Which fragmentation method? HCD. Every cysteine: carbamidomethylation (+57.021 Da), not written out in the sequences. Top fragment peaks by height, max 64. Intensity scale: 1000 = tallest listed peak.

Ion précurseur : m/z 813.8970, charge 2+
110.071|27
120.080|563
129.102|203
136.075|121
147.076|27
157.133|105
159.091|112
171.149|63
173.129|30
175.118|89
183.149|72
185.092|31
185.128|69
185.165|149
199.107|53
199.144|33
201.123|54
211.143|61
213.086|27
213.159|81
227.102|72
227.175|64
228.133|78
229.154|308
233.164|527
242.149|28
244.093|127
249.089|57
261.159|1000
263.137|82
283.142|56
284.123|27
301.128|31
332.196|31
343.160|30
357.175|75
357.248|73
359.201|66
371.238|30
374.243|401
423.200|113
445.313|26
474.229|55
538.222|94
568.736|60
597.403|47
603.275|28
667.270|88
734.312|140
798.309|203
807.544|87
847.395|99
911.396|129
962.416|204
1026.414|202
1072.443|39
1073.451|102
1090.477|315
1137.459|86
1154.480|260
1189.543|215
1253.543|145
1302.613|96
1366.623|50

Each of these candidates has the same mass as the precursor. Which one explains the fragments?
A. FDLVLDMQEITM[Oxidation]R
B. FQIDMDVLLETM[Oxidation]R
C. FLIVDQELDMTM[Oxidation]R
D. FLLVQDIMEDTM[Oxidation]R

FLLVQDIMEDTM[Oxidation]R, labeled D. b and y ions matched in the spectrum: 2 for A, 2 for B, 8 for C and 12 for D.

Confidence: 0.99
Identified fragments: 120.080: imm(F), 175.118: y1, 185.165: int(LV-CO), 213.159: int(LV), 227.175: int(LL), 228.133: int(VQ), 233.164: a2, 244.093: int(QD), 249.089: int(TM[Oxidation]), 261.159: b2, 343.160: int(VQD), 357.175: int(QDI), 359.201: y3-CH4SO, 374.243: b3, 423.200: y3, 474.229: y4-CH4SO, 538.222: y4, 568.736: y9-H2O++, 603.275: y5-CH4SO, 667.270: y5, 734.312: y6-CH4SO, 798.309: y6, 847.395: y7-CH4SO, 911.396: y7, 962.416: y8-CH4SO, 1026.414: y8, 1090.477: y9-CH4SO, 1137.459: y9-NH3, 1154.480: y9, 1189.543: y10-CH4SO, 1253.543: y10, 1366.623: y11